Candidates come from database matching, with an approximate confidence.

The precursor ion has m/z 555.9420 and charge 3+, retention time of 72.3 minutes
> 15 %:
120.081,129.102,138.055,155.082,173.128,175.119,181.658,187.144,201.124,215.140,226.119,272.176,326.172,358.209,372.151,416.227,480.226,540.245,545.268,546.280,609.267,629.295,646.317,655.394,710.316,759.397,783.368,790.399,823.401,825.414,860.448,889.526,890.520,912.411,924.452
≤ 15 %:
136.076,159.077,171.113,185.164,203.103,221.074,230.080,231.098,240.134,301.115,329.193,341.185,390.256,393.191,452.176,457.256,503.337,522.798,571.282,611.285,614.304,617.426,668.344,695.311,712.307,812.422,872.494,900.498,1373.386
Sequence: ASVNDAALTITESAM[+15.9949]R (almost certain)
Monoisotopic mass: 1664.8039 Da
Precursor mass error: +0.1 ppm
Share of listed intensity explained: 44%
Cleavages seen: 9 of 15
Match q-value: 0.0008
Source protein: Possible acyl-CoA dehydrogenase FadE16 (fadE16, O53926)
Protein positions: 311-326
Taxon: Mycobacterium tuberculosis
Neutral mass: 1664.804 Da
Order taken from the database: A1-S2, V3-A7, A14-M15
Ions assigned: y1 = 175.12, y3 = 393.19, y4 = 480.23, y5 = 609.27, y6 = 710.32, y7 = 823.40, y8 = 924.45, b2 = 159.08, b7 = 629.30, y3-CH4SO = 329.19, y4-CH4SO = 416.23, y5-CH4SO = 545.27, y6-CH4SO = 646.32, y7-CH4SO = 759.40, y8-CH4SO = 860.45, y10-NH3++ = 546.28, b3-H2O = 240.13, b6-H2O = 540.25, b7-H2O = 611.29, b9-H2O = 825.41, int(NDA) = 301.12, int(NDAA) = 372.15
Apparently also in the isolation window: SLEDYFPNK [z=2] - b2 = 201.12, y3 = 358.21, y5 = 668.34, y6 = 783.37, y7 = 912.41

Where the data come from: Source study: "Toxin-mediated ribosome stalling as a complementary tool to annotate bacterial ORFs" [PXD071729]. Organism: Mycobacterium tuberculosis H37Rv. Digestion: trypsin. Instrument: Orbitrap Eclipse.